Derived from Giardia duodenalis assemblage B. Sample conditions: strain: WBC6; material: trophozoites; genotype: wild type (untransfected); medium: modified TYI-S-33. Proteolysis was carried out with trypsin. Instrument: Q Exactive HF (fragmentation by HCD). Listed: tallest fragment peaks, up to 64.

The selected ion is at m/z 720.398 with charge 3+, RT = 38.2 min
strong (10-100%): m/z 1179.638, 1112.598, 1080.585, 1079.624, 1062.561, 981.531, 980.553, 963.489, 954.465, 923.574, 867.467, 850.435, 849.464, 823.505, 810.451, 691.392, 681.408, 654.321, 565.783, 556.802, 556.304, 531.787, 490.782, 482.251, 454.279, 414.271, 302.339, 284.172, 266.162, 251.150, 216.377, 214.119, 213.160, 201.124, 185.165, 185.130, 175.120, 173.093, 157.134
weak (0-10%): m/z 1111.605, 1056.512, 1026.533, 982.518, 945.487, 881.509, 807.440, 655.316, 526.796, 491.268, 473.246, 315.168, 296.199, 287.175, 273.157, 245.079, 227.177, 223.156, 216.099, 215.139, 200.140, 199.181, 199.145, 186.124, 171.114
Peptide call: LVTLHDQSSVVLGENLGLHK (confidence 90%)
Modified residues: none
Molecular formula: C95H159N27O30
Calculated monoisotopic mass: 2158.1746 Da
Share of listed intensity explained: 55%
Bonds covered: 9 of 19
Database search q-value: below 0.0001
Protein: Axoneme-associated protein GASP-180 (QR46_2107, A0A132NUY5)
Protein positions: 245-264
Marked peaks: 171.11 is internal LG, 185.17 is a2, 199.15 is internal VV, 201.12 is internal VT, 213.16 is b2, 215.14 is internal TL, 216.10 is internal QS, 223.16 is internal LH-CO, 251.15 is internal LH, 266.16 is y2-H2O, 284.17 is y2, 296.20 is b3-H2O, 454.28 is y4, 482.25 is b9-H2O++, 490.78 is y9++, 531.79 is b10-H2O++, 681.41 is y6, 807.44 is b7, 810.45 is y7, 849.46 is y8-H2O, 850.44 is y8-NH3, 867.47 is y8, 963.49 is b9-H2O, 980.55 is y9, 1062.56 is b10-H2O, 1079.62 is y10, 1080.59 is b10, 1179.64 is b11